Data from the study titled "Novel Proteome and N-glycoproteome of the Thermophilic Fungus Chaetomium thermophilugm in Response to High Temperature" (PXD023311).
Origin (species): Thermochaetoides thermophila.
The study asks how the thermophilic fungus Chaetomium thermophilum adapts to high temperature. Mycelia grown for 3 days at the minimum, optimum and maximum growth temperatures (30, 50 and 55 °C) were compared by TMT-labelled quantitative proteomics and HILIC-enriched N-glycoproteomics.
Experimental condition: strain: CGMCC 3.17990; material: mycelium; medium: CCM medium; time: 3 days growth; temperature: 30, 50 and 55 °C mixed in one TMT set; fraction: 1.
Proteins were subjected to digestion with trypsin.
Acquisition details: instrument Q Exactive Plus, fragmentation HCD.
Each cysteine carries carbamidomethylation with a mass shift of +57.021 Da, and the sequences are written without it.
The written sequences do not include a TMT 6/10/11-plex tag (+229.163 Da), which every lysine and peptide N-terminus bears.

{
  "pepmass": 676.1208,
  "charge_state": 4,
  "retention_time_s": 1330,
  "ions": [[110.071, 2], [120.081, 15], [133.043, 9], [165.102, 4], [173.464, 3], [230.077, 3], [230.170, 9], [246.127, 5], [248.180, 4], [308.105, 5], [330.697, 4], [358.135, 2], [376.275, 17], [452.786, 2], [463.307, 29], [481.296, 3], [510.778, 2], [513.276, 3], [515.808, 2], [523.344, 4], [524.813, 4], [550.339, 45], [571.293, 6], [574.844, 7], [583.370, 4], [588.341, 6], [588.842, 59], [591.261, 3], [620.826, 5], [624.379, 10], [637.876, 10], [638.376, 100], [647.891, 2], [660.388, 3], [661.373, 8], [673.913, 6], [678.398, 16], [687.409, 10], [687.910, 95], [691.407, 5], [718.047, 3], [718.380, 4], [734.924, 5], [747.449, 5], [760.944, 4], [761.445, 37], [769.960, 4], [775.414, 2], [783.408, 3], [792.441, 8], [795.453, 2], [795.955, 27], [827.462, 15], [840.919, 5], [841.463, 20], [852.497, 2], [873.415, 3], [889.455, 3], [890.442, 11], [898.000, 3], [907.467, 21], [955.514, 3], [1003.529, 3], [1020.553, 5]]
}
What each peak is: 120.081 (imm(F)) | 133.043 (imm(C(cam))) | 230.077 (N[Deamidated]N internal) | 230.170 (tag ion) | 308.105 (FC internal) | 330.697 (y4-H2O²⁺) | 358.135 (N[Deamidated]NQ internal) | 376.275 (y1) | 452.786 (b4²⁺) | 463.307 (y2) | 481.296 (b5²⁺) | 510.778 (y7²⁺) | 515.808 (b6-H2O²⁺) | 524.813 (b6²⁺) | 550.339 (y3) | 588.842 (b7²⁺) | 638.376 (b8²⁺) | 660.388 (y4-H2O) | 661.373 (y4-NH3) | 678.398 (y4) | 687.910 (b9²⁺) | 761.445 (b10²⁺) | 775.414 (y5-NH3) | 792.441 (y5) | 841.463 (b11²⁺) | 889.455 (y6-H2O) | 890.442 (y6-NH3) | 898.000 (b12²⁺) | 907.467 (y6) | 955.514 (b13²⁺) | 1003.529 (y7-NH3) | 1020.553 (y7)
Likeliest peptide: KGPYGSQVVFCIN[Deamidated]NQSSK (firm, 98%)
Formula: C111[13C]12H196N27[15N]3O35S
Monoisotopic mass: 2700.4514 Da
Share of listed intensity explained: 75%
Cleavages seen: 14 of 17
Protein: alpha-amylase (CTHT_0020660, G0S3D9)
Organism: Chaetomium thermophilum
Measured neutral mass: 2700.454 Da
Order taken from the database: K1-Y4